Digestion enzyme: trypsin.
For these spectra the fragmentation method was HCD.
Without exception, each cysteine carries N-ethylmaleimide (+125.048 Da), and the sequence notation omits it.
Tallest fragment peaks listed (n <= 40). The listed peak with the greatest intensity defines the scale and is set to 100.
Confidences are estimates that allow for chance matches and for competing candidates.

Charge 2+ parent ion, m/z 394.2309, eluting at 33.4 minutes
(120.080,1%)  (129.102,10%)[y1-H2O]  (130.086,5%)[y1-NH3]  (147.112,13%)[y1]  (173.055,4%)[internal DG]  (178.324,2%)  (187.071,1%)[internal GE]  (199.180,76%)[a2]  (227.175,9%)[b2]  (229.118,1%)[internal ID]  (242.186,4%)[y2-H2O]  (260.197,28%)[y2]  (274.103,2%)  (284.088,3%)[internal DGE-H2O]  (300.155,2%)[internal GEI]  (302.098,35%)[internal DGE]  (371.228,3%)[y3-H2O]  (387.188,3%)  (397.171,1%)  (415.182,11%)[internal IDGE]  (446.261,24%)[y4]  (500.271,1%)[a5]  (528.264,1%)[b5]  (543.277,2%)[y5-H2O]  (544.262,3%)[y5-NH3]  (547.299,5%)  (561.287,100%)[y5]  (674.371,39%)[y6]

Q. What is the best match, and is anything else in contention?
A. LIDGEIK
Estimated probability: 99%
Lower-ranked matches: n/a

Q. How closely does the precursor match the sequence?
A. Theory gives m/z 394.2316; the error is then -1.9 ppm.